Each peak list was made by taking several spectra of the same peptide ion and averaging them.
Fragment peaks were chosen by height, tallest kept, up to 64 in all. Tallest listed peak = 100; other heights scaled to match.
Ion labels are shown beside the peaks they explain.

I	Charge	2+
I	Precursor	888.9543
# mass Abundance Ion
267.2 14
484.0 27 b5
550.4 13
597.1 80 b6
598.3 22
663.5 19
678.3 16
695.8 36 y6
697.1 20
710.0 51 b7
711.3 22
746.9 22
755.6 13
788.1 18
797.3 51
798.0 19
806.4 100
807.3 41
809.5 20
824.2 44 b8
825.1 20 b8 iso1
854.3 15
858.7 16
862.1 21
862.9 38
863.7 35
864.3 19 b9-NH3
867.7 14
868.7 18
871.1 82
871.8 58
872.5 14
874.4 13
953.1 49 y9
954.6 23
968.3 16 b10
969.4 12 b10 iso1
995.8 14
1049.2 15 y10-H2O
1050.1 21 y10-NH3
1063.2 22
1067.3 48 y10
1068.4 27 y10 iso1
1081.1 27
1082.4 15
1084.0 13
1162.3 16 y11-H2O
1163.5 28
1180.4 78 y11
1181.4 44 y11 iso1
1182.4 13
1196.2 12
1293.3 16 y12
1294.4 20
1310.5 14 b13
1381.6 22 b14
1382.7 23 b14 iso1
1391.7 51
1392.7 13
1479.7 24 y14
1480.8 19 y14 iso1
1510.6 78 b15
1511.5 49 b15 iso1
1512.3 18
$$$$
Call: AIIDAILNGSLDNAETF
Match confidence: 0.99
Alternatives: none found
Modifications: none; Formula: C78H125N19O28; Calculated mass: 1775.8941 Da; Share of listed intensity explained: 46%; Bonds covered: 10 of 16; Residues whose order the peaks leave open: A1-I3, D4-A5, G9-S10, D12-N13, T16-F17

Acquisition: The sample under study is from Escherichia coli. Precursor fragmentation: CID. Fragments were measured at unit resolution, so match them within 0.5 m/z.